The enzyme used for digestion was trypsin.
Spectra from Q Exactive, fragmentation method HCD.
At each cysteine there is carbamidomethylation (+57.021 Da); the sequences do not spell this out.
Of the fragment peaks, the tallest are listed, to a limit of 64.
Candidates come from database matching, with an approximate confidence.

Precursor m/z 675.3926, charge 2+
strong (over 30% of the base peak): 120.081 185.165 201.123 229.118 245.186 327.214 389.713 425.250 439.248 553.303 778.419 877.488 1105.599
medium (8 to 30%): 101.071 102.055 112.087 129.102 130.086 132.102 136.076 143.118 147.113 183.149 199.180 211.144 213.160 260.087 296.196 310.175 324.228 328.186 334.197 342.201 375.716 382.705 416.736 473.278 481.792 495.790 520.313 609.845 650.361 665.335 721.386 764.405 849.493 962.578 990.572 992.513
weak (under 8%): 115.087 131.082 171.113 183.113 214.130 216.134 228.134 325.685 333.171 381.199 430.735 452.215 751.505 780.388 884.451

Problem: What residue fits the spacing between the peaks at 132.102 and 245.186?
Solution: A gap of 113.084 fits leucine or isoleucine (L/I), residue mass 113.084.

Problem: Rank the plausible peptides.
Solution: IGRPPEQVLDIL
Assignment confidence: very strong, 99%

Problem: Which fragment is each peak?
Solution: 1105.599 b10, 201.123 LD-CO internal, 439.248 b8++, 778.419 b7, 389.713 b7++, 229.118 LD internal, 327.214 b3, 877.488 b8, 553.303 b10++, 245.186 y2, 185.165 VL-CO internal, 650.361 b6, 849.493 a8, 328.186 VLD internal, 213.160 VL internal, 132.102 y1, 495.790 b9++, 990.572 b9, 962.578 a9, 609.845 b11++, 101.071 immonium Q, 102.055 immonium E, 112.087 immonium R-NH3, 342.201 y3-H2O, 143.118 a2, 430.735 b8-NH3++, 214.130 GR internal, 381.199 b7-NH3++, 452.215 PPEQ internal, 325.685 b6++, 228.134 QV internal, 171.113 b2